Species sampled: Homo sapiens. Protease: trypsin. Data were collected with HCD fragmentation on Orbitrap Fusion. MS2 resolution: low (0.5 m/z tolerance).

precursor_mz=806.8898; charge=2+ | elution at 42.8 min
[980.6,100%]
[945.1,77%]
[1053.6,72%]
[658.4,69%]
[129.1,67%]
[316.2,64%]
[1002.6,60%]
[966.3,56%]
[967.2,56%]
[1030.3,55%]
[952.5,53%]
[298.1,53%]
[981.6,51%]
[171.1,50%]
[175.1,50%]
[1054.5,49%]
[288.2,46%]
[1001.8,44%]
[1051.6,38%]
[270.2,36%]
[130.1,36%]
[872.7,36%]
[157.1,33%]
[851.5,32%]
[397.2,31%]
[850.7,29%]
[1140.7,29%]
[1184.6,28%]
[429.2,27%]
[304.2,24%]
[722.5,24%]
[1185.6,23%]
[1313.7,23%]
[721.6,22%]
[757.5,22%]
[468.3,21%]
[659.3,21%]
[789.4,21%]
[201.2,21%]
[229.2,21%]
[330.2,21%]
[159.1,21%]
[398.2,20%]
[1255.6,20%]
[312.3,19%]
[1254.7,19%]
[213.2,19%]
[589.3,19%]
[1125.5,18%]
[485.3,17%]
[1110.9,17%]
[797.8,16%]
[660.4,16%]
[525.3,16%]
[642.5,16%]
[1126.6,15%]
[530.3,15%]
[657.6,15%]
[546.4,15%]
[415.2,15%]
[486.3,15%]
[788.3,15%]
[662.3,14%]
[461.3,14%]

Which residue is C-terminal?
It is arginine (R).

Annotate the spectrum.
y1-H2O 157.1, b2 171.1, y1 175.1, y2 304.2, y3-H2O 415.2, b4 429.2, y10++ 657.6, y5 658.4, y5 iso1 659.3, y12++ 757.5, prec-H2O++ 797.8, y7 952.5, y8 1053.6, y8 iso1 1054.5, y9 1184.6, y9 iso1 1185.6, y10 1313.7

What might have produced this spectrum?
VAEEMTFFPKEER
Certainty: 99%
Other candidates: none found

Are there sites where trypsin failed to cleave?
Yes, 1; the enzyme did not cut after K10.

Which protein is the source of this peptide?
Torsin-1A (TOR1A, O14656), residues 300 to 312.

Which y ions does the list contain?
y1, y2, y5, y7, y8, y9, y10 and y12.

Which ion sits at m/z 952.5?
m/z 952.5 is assigned as y7, that is, the last 7 residues (FFPKEER), charge 1+.